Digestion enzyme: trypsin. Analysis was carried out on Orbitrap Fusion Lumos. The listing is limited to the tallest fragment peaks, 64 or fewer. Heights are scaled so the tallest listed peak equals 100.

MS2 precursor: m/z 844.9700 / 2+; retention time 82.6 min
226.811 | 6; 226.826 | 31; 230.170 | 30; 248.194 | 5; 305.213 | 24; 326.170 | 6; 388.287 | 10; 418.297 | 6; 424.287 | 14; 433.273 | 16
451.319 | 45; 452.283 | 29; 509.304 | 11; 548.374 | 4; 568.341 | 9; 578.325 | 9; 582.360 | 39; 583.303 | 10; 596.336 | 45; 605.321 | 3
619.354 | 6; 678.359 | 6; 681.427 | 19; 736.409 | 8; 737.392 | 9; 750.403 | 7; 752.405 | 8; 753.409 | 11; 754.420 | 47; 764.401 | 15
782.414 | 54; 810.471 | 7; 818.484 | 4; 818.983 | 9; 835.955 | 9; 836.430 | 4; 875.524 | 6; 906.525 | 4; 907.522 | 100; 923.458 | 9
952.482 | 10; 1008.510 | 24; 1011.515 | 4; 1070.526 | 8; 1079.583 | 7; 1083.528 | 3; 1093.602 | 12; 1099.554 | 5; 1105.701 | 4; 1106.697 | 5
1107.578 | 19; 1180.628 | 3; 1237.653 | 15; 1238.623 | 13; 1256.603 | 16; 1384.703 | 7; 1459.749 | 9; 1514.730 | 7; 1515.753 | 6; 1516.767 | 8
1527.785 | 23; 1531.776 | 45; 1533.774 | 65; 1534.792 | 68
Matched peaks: 451.32 y1, 582.36 y2, 681.43 y3, 810.47 y4, 907.52 y5, 1093.60 y6, 1180.63 y7, 1237.65 y8, 452.28 b1, 509.30 b2, 596.34 b3, 782.41 b4, 1008.51 b6, 1107.58 b7, 1238.62 b8, 578.33 b3-H2O, 764.40 b4-H2O, 424.29 a1, 568.34 a3, 754.42 a4, 1079.58 a7, 326.17 int(PEV), 305.21 whole tag
Peptide: [+304.2071]-FGSWPEVMK[+304.2071], probability 0.99
Modified residues: a TMTpro tag on the N-terminus and a TMTpro tag on K9; Calculated monoisotopic mass: 1687.9253 Da; Share of listed intensity explained: 53%; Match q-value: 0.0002; Order not shown by the fragments: none
Likely interfering peptide: [+304.2071]-QWFGEFISQSR (2+), giving 619.35 b2, 737.39 y6, 923.46 y8, 952.48 b5, 1070.53 y9, 1099.55 b6, 1256.60 y10